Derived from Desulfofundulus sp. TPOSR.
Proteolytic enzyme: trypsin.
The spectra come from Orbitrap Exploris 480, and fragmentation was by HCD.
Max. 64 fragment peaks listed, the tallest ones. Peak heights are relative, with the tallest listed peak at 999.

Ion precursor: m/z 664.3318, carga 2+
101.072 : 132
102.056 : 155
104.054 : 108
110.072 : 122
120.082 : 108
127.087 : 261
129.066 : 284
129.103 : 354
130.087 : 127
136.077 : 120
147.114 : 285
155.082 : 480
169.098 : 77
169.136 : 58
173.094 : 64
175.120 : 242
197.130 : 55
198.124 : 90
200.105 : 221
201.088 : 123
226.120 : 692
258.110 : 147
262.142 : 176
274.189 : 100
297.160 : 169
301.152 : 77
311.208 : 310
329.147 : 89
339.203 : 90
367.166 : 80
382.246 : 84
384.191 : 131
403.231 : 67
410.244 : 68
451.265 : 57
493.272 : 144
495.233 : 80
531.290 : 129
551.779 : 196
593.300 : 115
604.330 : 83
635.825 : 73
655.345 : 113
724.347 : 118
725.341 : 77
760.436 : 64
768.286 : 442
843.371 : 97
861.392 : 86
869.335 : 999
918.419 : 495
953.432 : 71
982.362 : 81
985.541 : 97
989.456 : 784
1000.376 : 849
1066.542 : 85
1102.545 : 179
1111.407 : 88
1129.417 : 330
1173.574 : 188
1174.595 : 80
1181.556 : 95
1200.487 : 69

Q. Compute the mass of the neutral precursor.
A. That works out to 1326.649 Da: (m/z − 1.00728) × 2.

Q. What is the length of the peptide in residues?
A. Length: 13 residues.

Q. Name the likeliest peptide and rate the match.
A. GPAIAGHMSMLDK
Reliability: secure, 99%
Other contenders: none close

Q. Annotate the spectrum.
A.
  101.072 int. AG-CO
  104.054 imm. M
  110.072 imm. H
  127.087 a2
  129.066 int. AG
  129.103 y1-H2O
  130.087 y1-NH3
  147.114 y1
  155.082 b2
  169.098 int. PA
  198.124 a3
  226.120 b3
  262.142 y2
  311.208 a4
  339.203 b4
  382.246 a5
  410.244 b5
  495.233 y9 2+
  551.779 y10 2+
  593.300 y5
  604.330 b7
  635.825 y12 2+
  724.347 y6
  843.371 y7-H2O
  861.392 y7
  918.419 y8
  953.432 b10
  989.456 y9
  1066.542 b11
  1102.545 y10
  1173.574 y11
  1181.556 b12

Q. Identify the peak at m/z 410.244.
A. The peak at m/z 410.244 is assigned to b5, which represents the first 5 residues (GPAIA), charge 1+.

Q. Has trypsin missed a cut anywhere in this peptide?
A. No site was missed.

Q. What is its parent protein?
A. 4Fe-4S dicluster domain-containing protein (SAMN02745219_03545, A0A1M6MWH4, Desulfofundulus thermosubterraneus), residues 40 to 52.